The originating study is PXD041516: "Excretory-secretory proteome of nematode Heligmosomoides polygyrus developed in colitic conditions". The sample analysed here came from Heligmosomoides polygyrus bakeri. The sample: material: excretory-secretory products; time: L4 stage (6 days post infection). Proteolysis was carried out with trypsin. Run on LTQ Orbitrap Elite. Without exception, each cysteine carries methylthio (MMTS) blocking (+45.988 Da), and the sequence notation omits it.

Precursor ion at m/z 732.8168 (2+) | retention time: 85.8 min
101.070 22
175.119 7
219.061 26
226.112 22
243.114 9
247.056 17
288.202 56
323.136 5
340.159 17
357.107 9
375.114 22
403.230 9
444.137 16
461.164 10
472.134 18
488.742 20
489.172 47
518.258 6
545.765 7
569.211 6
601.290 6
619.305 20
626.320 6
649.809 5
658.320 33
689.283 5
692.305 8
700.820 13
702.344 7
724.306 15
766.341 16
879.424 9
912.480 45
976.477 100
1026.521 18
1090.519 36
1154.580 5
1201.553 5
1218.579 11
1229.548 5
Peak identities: 175.119: y1 +R, 288.202: y2 +L, 403.230: y3 +D, 518.258: y4 +D, 619.305: y5 +T, 766.341: y6 +M(ox), 879.424: y7 +L, 976.477: y8 +P, 488.742: y8^2+, 1090.519: y9 +N, 545.765: y9^2+, 1218.579: y10 +Q, 658.320: y11^2+ +P, 247.056: b2 +CP, 375.114: b3 +Q, 601.290: y5-H2O, 702.344: y6-CH4SO, 912.480: y8-CH4SO, 1026.521: y9-CH4SO, 1154.580: y10-CH4SO, 1201.553: y10-NH3, 626.320: y11-CH4SO^2+, 649.809: y11-NH3^2+, 357.107: b3-H2O, 472.134: b4-NH3, 219.061: a2, 700.820: parent-CH4SO^2+, 724.306: parent-NH3^2+, 340.159: internal PQN, 689.283: internal PLM(ox)TDD, 101.070: imm(Q)
First choice: CPQNPLM(ox)TDDLR, 0.65 / CPQNPLM(ox)TDDIR, 0.30
I/L variants: identical fragment masses.
Observed mass: 1463.619 Da